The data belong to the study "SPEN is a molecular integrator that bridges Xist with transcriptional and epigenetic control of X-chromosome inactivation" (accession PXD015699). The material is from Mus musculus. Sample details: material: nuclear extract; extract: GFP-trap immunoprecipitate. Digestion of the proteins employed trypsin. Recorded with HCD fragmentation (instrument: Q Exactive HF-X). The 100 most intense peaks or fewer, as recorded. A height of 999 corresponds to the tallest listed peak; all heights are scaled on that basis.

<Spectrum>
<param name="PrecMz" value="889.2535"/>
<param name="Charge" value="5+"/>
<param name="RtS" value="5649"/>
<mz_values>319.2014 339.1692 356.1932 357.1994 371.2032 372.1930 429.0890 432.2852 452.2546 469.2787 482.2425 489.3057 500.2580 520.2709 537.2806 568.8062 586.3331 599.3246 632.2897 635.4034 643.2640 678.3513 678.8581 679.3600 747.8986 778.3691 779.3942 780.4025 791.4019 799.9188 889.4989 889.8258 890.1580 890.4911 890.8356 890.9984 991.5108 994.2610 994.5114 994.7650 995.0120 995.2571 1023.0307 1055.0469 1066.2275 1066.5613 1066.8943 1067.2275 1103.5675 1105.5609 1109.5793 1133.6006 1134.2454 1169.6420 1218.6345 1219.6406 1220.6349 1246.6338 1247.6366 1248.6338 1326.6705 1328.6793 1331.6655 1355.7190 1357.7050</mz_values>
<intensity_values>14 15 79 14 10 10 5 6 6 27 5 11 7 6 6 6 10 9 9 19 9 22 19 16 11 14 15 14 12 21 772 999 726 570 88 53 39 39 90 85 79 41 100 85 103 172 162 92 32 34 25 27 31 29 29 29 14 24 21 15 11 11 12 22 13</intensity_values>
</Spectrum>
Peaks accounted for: 319.2014 y3, 339.1692 b3-17, 356.1932 b3, 357.1994 b3 13C, 371.2032 internal NKQ, 432.2852 y4, 452.2546 b4-17, 469.2787 b4, 489.3057 y5, 599.3246 b5-17, 678.3513 y12^2, 678.8581 y12^2 13C, 679.3600 y12^2 13C2, 1066.2275 y28^3, 1066.5613 y28^3 13C, 1066.8943 y28^3 13C2, 1067.2275 y28^3 13C3, 1105.5609 y10, 1218.6345 y11, 1219.6406 y11 13C, 1220.6349 y11 13C2, 1246.6338 b10, 1247.6366 b10 13C, 1248.6338 b10 13C2, 1326.6705 b11-17, 1355.7190 y12
Best match: NLQLFMENKQPEDDLFDRLNTGILNKHLQDLMEGLTAK - tentative